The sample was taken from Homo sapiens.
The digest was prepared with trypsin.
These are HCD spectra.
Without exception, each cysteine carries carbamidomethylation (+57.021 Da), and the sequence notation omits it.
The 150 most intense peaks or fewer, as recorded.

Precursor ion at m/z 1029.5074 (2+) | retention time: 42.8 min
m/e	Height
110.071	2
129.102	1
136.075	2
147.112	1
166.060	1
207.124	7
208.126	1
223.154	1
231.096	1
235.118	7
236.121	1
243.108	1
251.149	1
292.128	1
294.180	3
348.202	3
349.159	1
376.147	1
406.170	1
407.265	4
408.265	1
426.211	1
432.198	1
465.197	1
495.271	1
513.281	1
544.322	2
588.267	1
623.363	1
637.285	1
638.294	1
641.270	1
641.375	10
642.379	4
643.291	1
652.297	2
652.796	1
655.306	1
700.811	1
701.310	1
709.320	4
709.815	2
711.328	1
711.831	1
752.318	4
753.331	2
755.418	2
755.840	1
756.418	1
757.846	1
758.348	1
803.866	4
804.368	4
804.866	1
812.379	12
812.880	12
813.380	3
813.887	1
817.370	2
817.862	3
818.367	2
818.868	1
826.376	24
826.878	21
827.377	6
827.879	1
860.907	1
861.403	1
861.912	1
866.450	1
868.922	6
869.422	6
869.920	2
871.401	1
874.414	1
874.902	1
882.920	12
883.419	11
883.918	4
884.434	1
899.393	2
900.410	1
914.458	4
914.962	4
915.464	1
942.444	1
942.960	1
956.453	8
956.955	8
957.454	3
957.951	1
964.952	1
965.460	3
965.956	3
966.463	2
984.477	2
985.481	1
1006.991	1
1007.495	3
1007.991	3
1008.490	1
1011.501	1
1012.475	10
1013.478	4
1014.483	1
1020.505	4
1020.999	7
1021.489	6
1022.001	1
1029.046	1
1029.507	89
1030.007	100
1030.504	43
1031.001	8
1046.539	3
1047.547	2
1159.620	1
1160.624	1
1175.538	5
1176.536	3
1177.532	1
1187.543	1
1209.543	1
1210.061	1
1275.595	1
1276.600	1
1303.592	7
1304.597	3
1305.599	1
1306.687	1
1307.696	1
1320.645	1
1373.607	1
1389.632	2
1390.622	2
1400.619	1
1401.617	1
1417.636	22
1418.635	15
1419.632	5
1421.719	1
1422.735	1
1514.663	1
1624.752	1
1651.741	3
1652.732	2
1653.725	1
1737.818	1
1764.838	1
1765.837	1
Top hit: TESYRDFIYQNPHIFK
Confidence: very high, 99%
Modified residues: none; Monoisotopic mass: 2057.0007 Da; Mass error: -0.2 ppm; Share of listed intensity explained: 85%; Bond coverage: 12 of 15; Organism: Homo sapiens; Neutral mass: 2057.000 Da; Order not fixed by the main ion series: T1-E2, S3-R5
Annotation: parent(2+) M+1 1030.01, parent(2+) 1029.51, parent(2+) M+2 1030.50, b13(2+) 826.38, b11 1417.64, b13(2+) M+1 826.88, b11 M+1 1418.64, b14(2+) 882.92, b14(2+) M+1 883.42, y5 641.38, b8 1012.48, parent(2+) M+3 1031.00, b15(2+) 956.45, b15(2+) M+1 956.96, int PH 235.12, int PH-CO 207.12, parent-NH3(2+) 1021.00, b10 1303.59, b13(2+) M+2 827.38, b9 1175.54, b11 M+2 1419.63, b8 M+1 1013.48, b14(2+) M+2 883.92, parent-H2O(2+) 1020.51, y3 407.27, b6 752.32, y14(2+) M+1 914.96, y14(2+) 914.46, y5 M+1 642.38, b11(2+) 709.32, b10 M+1 1304.60, y2 294.18, y8 1046.54, b13-NH3(2+) 817.86, b15(2+) M+2 957.45, b9 M+1 1176.54, int PHI 348.20, b13 1651.74, b11(2+) M+1 709.82, b13 M+1 1652.73, b13-NH3(2+) M+1 818.37, immonium H 110.07, a11 1389.63, y4 544.32, b7 899.39, immonium Y 136.08, a8 984.48, y8 M+1 1047.55, y6 755.42, b13-H2O(2+) 817.37, b10(2+) 652.30, y14(2+) M+2 915.46, b5 637.29, b11-NH3 1400.62, b11-NH3(2+) 700.81, b10 M+2 1305.60, y10 1306.69, y1 147.11, int PHIF 495.27, int YQ 292.13, b12(2+) 757.85, y10 M+1 1307.70, b8 M+2 1014.48, a10 M+1 1276.60, b10(2+) M+1 652.80, int YQN 406.17, b2 231.10, int HI 251.15, b14-NH3(2+) 874.41, b12(2+) M+1 758.35, y11 1421.72, y9 1159.62, b14 1764.84, y3 M+1 408.27, b5 M+1 638.29, int QN 243.11, b11-NH3 M+1 1401.62, y1-H2O 129.10, b14 M+1 1765.84, y7-NH3 866.45, y6 M+1 756.42, a8 M+1 985.48, a10 1275.60, b13(2+) M+3 827.88, int HI-CO 223.15, int PH M+1 236.12, b11-NH3(2+) M+1 701.31, int PH-CO M+1 208.13, b9 M+2 1177.53, b13-NH3(2+) M+2 818.87, int NPH 349.16, b13 M+2 1653.73, b10-H2O(2+) 643.29, y9 M+1 1160.62, b9(2+) 588.27, b15(2+) M+3 957.95